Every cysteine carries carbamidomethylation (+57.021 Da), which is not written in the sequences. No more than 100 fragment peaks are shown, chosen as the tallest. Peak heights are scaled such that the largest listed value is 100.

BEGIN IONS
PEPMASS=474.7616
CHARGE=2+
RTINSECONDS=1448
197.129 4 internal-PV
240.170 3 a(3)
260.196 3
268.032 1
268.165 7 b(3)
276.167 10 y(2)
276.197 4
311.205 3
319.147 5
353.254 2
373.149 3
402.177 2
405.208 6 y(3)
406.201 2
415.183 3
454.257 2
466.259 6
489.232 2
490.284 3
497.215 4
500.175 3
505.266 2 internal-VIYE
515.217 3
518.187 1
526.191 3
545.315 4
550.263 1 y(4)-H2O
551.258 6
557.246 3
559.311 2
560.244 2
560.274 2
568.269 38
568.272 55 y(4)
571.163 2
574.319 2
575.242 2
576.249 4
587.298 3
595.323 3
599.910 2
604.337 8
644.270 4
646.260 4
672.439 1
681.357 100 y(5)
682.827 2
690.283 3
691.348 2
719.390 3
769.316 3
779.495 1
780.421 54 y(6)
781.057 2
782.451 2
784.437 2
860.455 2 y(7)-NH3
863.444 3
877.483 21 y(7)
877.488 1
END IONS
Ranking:
  APVIYETR	confident
Modifications: none
Elemental formula: C43H69N11O13
Monoisotopic mass: 947.5076 Da
Mass error: +1.1 ppm
Matched intensity: 61%
Bond coverage: 6 of 7
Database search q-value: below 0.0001
Protein: DUF3300 domain-containing protein (SAMN05444388_102334, A0A1M5J0N9)
Position in protein: 208-215
Order not shown by the fragments: T7-R8

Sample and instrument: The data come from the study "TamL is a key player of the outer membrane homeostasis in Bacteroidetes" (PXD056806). Taxonomy: Flavobacterium johnsoniae. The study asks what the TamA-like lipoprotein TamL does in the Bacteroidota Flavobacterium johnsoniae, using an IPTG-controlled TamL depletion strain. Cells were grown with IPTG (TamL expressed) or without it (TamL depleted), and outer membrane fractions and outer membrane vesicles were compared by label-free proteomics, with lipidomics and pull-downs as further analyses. Sample details: medium: CYE medium. Digest: trypsin. Acquisition was done on timsTOF Pro.